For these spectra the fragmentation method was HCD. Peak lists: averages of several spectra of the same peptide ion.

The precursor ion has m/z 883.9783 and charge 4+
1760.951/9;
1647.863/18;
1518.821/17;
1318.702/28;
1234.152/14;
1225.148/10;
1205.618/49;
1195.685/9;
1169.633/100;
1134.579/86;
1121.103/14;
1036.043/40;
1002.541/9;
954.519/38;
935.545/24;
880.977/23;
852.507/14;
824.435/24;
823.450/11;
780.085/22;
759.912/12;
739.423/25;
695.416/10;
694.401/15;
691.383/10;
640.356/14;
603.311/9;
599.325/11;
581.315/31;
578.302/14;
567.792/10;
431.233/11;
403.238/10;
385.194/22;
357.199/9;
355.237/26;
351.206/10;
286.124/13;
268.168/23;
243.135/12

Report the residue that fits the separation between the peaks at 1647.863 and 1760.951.
The spacing of 113.088 matches leucine or isoleucine (L/I), whose residue mass is 113.084.

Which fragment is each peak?
int IE	243.135
int PGI	268.168
int PGM	286.124
b3	355.237
int PGMV	385.194
int PGIY	431.233
y9^2+	567.792
int PGIYF	578.302
int PGMVLT	599.325
y10^2+	603.311
b6	640.356
int PGIYFI	691.383
b7	739.423
y13^2+	759.912
y20^3+	780.085
y14^2+	824.435
b8	852.507
y15^2+	880.977
b9-H2O	935.545
y16^2+	954.519
y17^2+	1036.043
y19^2+	1121.103
y9	1134.579
y20^2+	1169.633
b11	1195.685
y10	1205.618
y21-H2O^2+	1225.148
y21^2+	1234.152
y11	1318.702
y13	1518.821
y14	1647.863
y15	1760.951

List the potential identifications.
ILQPGMVLTIEPGIYFIESLLAPWREGQFSK [0.99]

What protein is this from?
Xaa-Pro dipeptidase (pepQ, P21165), residues 374 to 404.

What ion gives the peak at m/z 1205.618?
m/z 1205.618 is labelled y10, which refers to the last 10 residues (APWREGQFSK), charge 1+.